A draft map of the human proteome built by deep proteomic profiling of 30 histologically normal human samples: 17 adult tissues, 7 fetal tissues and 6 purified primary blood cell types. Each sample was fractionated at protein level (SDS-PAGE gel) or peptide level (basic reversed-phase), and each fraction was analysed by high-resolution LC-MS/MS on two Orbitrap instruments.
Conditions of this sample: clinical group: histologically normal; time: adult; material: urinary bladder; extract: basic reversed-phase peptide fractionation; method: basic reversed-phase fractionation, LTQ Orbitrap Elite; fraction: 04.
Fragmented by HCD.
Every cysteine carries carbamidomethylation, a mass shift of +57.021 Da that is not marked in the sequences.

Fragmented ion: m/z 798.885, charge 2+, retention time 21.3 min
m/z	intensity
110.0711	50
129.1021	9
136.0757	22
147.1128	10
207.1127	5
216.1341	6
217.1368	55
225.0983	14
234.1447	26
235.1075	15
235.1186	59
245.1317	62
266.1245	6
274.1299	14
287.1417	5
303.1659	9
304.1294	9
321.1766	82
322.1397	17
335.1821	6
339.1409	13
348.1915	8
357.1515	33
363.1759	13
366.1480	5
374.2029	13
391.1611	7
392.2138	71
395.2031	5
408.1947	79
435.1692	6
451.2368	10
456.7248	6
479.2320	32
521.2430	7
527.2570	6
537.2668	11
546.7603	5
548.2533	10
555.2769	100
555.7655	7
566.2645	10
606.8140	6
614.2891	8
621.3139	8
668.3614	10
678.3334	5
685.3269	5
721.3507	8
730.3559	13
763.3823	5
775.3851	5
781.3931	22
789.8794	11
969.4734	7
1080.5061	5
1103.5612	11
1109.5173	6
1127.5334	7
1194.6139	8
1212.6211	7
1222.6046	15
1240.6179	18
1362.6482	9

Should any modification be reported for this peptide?
No, there is none to report.

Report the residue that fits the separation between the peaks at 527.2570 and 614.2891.
The two peaks differ by 87.0321; this matches serine (S), residue mass 87.0320.

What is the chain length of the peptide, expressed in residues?
A total of 16 residues.

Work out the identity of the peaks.
110.0711 → imm. H
235.1186 → b2
266.1245 → int. GAH
274.1299 → b3-H2O
335.1821 → a4
339.1409 → y3-H2O
357.1515 → y3
363.1759 → b4
395.2031 → int. SGLH
456.7248 → b9²⁺
527.2570 → y5
548.2533 → int. PGAHQG
614.2891 → y6
721.3507 → y15-H2O²⁺
730.3559 → y15²⁺
789.8794 → prec-H2O²⁺
969.4734 → y10
1080.5061 → y11-NH3
1109.5173 → b12-H2O
1127.5334 → b12
1212.6211 → a13
1222.6046 → b13-H2O
1240.6179 → b13
1362.6482 → y14

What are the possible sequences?
HPGAHQGNLASGLHSN - 0.99

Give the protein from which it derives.
Tensin-1 (TNS1, Q9HBL0), residues 1379 to 1394.

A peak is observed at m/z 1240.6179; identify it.
Ion b13 is the peak at m/z 1240.6179: the first 13 residues (HPGAHQGNLASGL), charge 1+.